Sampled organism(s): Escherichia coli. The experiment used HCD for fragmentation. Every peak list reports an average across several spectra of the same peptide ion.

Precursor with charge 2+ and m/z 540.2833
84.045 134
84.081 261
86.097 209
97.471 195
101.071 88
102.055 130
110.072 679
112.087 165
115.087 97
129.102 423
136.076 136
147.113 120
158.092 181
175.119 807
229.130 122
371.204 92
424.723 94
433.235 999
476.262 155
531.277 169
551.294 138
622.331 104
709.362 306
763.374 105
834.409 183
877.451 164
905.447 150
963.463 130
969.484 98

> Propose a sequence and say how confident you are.
VDRSAAYAAR
Conf.: 99%

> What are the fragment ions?
ion	m/z
y8 2+	433.235
y1	175.119
y7	709.362
b8	834.409
y1-NH3	158.092
prec-H2O 2+	531.277
immonium R-NH3	112.087
a9	877.451
b9	905.447
y5	551.294
immonium Y	136.076
y9-NH3	963.463
y2-NH3	229.130
b7	763.374
y6	622.331
y8-NH3 2+	424.723
b3	371.204

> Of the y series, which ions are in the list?
y1, y5, y6, y7 and y8.